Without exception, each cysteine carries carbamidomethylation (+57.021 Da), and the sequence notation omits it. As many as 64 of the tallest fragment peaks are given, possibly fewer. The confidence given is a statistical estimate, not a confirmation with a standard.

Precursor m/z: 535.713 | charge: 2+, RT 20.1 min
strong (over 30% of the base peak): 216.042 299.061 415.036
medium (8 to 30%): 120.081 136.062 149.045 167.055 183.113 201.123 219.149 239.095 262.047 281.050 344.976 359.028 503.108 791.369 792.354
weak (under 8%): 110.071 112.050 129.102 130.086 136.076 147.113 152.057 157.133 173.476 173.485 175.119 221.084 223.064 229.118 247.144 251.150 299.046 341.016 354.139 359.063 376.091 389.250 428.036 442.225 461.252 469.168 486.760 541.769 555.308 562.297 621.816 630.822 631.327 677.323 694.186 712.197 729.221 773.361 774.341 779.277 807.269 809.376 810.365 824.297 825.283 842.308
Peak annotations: 262.047 -> y1; 376.091 -> y2; 729.221 -> y5; 842.308 -> y6; 229.118 -> b2; 809.376 -> b7; 359.063 -> y2-NH3; 712.197 -> y5-NH3; 824.297 -> y6-H2O; 825.283 -> y6-NH3; 461.252 -> b4-H2O; 562.297 -> b5-H2O; 677.323 -> b6-H2O; 791.369 -> b7-H2O; 792.354 -> b7-NH3; 201.123 -> a2; 110.071 -> imm. H; 136.076 -> imm. Y; 216.042 -> imm. Y(ph)
Assignment: EVIHTDNY(+79.97)
Certainty: 98%
Also possible: none
Modifications: phosphorylation on Y8
Chemical formula: C43H64N11O19P
Share of listed intensity explained: 30%
Bond coverage: 4 of 7
Organism: Alicyclobacillus acidoterrestris
Precursor neutral mass: 1069.411 Da

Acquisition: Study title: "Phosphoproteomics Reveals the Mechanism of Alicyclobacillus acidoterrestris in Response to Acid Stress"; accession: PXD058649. The material is from Alicyclobacillus acidoterrestris. Protein digestion was performed with trypsin. Recorded with HCD fragmentation (instrument: Q Exactive HF).